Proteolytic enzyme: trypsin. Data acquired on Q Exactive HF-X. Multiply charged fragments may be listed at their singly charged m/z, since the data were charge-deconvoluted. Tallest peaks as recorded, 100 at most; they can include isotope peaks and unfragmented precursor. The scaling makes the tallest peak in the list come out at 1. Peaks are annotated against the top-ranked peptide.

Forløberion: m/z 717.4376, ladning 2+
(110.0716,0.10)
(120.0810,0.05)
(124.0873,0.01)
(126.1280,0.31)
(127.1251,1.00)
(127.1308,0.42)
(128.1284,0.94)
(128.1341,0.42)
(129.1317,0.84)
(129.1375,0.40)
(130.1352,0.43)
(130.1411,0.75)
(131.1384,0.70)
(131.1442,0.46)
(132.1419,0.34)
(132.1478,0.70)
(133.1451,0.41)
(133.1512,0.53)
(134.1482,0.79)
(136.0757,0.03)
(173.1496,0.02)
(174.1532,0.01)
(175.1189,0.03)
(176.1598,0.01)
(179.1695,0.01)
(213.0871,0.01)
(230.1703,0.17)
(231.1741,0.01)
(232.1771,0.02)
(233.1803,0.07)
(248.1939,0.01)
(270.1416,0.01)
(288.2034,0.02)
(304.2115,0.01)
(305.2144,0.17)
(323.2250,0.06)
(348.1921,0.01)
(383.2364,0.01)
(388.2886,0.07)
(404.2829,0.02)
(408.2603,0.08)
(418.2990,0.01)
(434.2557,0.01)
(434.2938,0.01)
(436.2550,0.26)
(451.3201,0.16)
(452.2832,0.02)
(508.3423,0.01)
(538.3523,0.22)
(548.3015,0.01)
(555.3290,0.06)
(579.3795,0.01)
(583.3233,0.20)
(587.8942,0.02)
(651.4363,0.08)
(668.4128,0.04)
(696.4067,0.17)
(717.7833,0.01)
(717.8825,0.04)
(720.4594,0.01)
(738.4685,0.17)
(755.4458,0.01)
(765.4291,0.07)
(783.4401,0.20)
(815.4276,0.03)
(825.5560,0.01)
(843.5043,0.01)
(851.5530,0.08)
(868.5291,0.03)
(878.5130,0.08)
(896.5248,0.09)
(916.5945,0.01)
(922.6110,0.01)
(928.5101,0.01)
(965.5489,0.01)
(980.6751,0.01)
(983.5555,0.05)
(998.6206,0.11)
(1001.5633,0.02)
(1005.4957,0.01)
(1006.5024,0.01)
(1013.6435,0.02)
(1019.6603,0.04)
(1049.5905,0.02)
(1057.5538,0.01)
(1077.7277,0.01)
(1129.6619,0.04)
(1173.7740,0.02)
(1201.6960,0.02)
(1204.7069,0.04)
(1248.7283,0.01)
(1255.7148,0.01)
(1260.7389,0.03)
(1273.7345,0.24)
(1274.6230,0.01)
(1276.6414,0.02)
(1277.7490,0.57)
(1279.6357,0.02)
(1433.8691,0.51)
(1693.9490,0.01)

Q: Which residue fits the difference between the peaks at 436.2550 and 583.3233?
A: A residue mass of 147.0684, that of phenylalanine (F), matches the observed gap of 147.0683.

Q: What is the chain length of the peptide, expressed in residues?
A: 7 residues.

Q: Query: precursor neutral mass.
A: 1432.861 Da, calculated as (m/z − 1.00728) × 2.

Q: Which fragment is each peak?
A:
m/z 451.3201: y1 +K[TMTpro]
m/z 538.3523: y2 +S
m/z 651.4363: y3 +I
m/z 738.4685: y4 +S
m/z 851.5530: y5 +L
m/z 998.6206: y6 +F
m/z 436.2550: b1 +[TMTpro]-M
m/z 583.3233: b2 +F
m/z 696.4067: b3 +L
m/z 783.4401: b4 +S
m/z 896.5248: b5 +I
m/z 983.5555: b6 +S
m/z 434.2938: y1-NH3
m/z 720.4594: y4-H2O
m/z 765.4291: b4-H2O
m/z 878.5130: b5-H2O
m/z 965.5489: b6-H2O
m/z 408.2603: a1
m/z 555.3290: a2
m/z 668.4128: a3
m/z 755.4458: a4
m/z 868.5291: a5
m/z 1433.8691: prec
m/z 348.1921: FLS internal
m/z 120.0810: imm. F
m/z 305.2144: intact tag
m/z 126.1280: reporter
m/z 127.1251: reporter
m/z 127.1308: reporter
m/z 128.1284: reporter
m/z 128.1341: reporter
m/z 129.1317: reporter
m/z 129.1375: reporter
m/z 130.1352: reporter
m/z 130.1411: reporter
m/z 131.1384: reporter
m/z 131.1442: reporter
m/z 132.1419: reporter
m/z 132.1478: reporter
m/z 133.1451: reporter
m/z 133.1512: reporter
m/z 134.1482: reporter

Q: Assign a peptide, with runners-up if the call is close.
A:
1) [TMTpro]-MFLSISK[TMTpro] (confidence 99%)

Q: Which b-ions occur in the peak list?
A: b1, b2, b3, b4, b5 and b6.

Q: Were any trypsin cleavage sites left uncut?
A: There are none.

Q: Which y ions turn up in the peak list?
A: y1, y2, y3, y4, y5 and y6.

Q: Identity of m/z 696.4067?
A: Peak at m/z 696.4067, assigned b3: the first 3 residues (MFL), charge 1+.